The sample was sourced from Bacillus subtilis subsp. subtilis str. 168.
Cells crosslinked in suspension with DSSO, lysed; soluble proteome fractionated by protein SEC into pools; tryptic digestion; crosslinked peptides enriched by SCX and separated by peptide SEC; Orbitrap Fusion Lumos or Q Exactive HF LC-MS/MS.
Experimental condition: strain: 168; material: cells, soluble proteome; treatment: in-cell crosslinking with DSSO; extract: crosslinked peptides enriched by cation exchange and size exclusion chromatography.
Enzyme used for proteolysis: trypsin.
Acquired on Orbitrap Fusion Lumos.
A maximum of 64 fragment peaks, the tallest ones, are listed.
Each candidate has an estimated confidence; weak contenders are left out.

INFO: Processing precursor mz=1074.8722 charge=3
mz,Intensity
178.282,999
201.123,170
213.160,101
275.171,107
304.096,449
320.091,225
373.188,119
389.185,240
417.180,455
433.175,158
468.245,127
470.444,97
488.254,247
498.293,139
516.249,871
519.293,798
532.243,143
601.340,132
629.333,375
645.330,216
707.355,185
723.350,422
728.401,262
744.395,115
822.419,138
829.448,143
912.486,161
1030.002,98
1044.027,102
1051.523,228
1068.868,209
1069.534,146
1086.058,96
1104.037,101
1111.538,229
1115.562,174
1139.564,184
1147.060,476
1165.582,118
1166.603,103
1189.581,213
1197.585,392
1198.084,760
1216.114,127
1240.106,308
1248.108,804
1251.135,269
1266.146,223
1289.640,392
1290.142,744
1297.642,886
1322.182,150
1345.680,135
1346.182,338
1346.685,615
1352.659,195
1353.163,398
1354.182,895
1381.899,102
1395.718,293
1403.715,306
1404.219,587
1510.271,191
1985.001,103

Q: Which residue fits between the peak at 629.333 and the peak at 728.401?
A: The match is valine (V): gap 99.068, residue mass 99.068.

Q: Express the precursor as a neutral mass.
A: Applying (m/z − 1.00728) × 3 yields 3221.595 Da.

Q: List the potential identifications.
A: GMDIVIVTTANTDEEARELLTQVGM[+15.9949]PFQK
Probability: 0.99

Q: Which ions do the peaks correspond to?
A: 201.123 is internal-VT, 213.160 is internal-IV, 275.171 is y(2), 304.096 is b(3), 373.188 is internal-PFQ, 389.185 is a(4), 417.180 is b(4), 488.254 is a(5), 516.249 is b(5), 519.293 is y(4), 601.340 is a(6), 629.333 is b(6), 723.350 is y(6), 728.401 is b(7), 822.419 is y(7), 829.448 is b(8), 912.486 is b(9)-H2O, 1030.002 is b(19)(2+), 1051.523 is y(9), 1068.868 is precursor-H2O(3+), 1111.538 is y(19)(2+), 1147.060 is y(20)(2+), 1165.582 is y(21)-CH4SO(2+), 1197.585 is y(21)(2+), 1198.084 is y(21)(2+) iso1, 1216.114 is y(22)-CH4SO(2+), 1248.108 is y(22)(2+), 1297.642 is y(23)(2+), 1322.182 is y(24)-CH4SO(2+), 1345.680 is y(24)-NH3(2+), 1346.182 is y(24)-NH3(2+) iso1, 1346.685 is y(24)-NH3(2+) iso2, 1352.659 is b(25)(2+), 1353.163 is b(25)(2+) iso1, 1354.182 is y(24)(2+), 1403.715 is y(25)(2+), 1404.219 is y(25)(2+) iso1

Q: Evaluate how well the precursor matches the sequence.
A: The calculated m/z comes out at 1074.8722, for an error of 0.0 ppm.